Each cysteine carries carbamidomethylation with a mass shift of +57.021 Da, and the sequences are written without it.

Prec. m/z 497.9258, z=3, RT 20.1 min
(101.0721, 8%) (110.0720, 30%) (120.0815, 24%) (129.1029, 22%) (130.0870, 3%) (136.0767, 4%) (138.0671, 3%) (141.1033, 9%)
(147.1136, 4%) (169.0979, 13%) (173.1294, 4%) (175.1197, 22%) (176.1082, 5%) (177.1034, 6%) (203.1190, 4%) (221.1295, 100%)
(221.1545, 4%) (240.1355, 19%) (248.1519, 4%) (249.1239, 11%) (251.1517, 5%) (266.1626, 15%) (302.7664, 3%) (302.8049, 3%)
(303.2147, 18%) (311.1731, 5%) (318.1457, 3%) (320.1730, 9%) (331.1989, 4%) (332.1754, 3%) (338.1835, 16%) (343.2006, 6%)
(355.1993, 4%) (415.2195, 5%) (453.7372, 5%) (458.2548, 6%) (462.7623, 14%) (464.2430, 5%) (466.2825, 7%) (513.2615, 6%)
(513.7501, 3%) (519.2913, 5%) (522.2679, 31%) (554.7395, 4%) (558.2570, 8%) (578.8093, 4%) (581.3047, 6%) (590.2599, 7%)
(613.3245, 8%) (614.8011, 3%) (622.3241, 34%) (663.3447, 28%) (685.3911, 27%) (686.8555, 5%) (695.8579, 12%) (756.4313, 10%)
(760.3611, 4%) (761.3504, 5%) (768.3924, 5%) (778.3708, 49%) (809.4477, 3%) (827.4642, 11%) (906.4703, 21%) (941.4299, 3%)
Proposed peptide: TFSLHKN[Deamidated]GSSEKR, almost certain
Molecular formula: C63H102N20O22
Mass error: +5.2 ppm
Cleavages seen: 10 of 12
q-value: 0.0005
Order not shown by the fragments: G8-S9, S10-E11
Assignments:
* 175.12 = y1+ +R
* 303.21 = y2+ +K
* 519.29 = y4+ +SE
* 663.34 = y6+ +GS
* 332.18 = y6++
* 778.37 = y7+ +N[Deamidated]
* 906.47 = y8+ +K
* 453.74 = y8++
* 522.27 = y9++ +H
* 578.81 = y10++ +L
* 622.32 = y11++ +S
* 695.86 = y12++ +F
* 464.24 = y12+++
* 249.12 = b2+ +TF
* 415.22 = b7++
* 760.36 = y7-H2O+
* 761.35 = y7-NH3+
* 513.26 = y9-H2O++
* 513.75 = y9-NH3++
* 613.32 = y11-H2O++
* 686.86 = y12-H2O++
* 318.15 = b3-H2O+
* 221.13 = a2+
* 251.15 = int. LH
* 266.16 = int. HK
* 320.17 = int. SLH-H2O
* 338.18 = int. SLH
* 466.28 = int. SLHK
* 110.07 = imm. H
* 120.08 = imm. F

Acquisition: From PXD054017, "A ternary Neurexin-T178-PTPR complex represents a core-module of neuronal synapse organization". The study covers Mus musculus and Rattus norvegicus. Digested with trypsin. Dissociation method: HCD.